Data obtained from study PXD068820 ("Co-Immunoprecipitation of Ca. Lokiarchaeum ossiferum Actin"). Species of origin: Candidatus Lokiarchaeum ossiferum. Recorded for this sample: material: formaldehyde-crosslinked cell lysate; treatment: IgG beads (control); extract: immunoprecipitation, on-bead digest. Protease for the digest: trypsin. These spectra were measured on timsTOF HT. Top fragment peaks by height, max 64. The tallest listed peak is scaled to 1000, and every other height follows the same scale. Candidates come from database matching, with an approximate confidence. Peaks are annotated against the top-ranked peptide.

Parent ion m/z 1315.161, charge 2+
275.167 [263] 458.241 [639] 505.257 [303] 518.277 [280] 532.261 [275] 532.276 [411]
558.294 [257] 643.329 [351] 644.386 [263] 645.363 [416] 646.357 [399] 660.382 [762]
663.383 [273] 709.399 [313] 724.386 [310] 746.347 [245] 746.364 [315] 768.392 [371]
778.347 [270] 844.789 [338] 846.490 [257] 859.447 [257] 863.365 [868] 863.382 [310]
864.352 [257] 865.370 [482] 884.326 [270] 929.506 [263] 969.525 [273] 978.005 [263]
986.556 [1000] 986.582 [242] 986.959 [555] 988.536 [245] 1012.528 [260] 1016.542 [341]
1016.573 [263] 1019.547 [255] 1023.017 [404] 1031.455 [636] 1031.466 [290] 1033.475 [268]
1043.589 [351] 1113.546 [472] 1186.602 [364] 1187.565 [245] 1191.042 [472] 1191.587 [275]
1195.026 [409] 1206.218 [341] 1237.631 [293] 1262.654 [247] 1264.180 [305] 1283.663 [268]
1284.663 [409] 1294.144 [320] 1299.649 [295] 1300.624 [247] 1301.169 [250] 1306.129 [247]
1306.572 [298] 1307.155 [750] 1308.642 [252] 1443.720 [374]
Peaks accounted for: y8 = 863.365, y10 +PA = 1031.455, b6 = 660.382, b9 +NVI = 986.556, b10 +G = 1043.589, b9-NH3 = 969.525, precursor-H2O++ = 1306.129
Peptide: FTANIINVIGPETDIPAPDM(+15.99)NTGGR, probability 60%
Neutral mass: 2628.307 Da